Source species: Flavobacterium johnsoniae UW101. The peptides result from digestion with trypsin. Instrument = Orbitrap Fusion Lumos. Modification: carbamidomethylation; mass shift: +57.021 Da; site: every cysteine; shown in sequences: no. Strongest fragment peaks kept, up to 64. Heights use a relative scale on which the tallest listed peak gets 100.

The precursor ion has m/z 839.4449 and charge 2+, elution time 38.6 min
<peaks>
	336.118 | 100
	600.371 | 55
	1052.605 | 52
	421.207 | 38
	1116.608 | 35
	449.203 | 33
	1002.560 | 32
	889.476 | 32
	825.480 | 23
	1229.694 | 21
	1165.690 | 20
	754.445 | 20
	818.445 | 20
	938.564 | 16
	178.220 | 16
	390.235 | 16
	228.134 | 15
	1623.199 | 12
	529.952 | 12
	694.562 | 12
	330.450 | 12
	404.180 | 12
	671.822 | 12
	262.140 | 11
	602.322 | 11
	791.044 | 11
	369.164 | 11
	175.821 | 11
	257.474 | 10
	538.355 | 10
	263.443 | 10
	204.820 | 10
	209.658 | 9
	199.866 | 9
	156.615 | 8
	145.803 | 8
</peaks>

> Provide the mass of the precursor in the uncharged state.
1676.875 Da. Working: subtract the proton mass 1.00728 from the m/z, then multiply by 2.

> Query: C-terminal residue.
Lysine (K)

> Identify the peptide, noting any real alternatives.
1. GDYLINLAAM[Oxidation]PIKDK (0.99)

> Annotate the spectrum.
262.140 -> y2, 390.235 -> y3, 600.371 -> y5, 818.445 -> y7, 889.476 -> y8, 1002.560 -> y9, 1116.608 -> y10, 1229.694 -> y11, 336.118 -> b3, 449.203 -> b4, 754.445 -> y7-CH4SO, 825.480 -> y8-CH4SO, 938.564 -> y9-CH4SO, 1052.605 -> y10-CH4SO, 1165.690 -> y11-CH4SO, 421.207 -> a4, 228.134 -> int IN

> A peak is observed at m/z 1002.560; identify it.
m/z 1002.560 is assigned as y9, that is, the last 9 residues (LAAMPIKDK), charge 1+.

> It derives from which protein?
Pyruvate kinase (Fjoh_1141, A5FKV1), residues 451 to 465.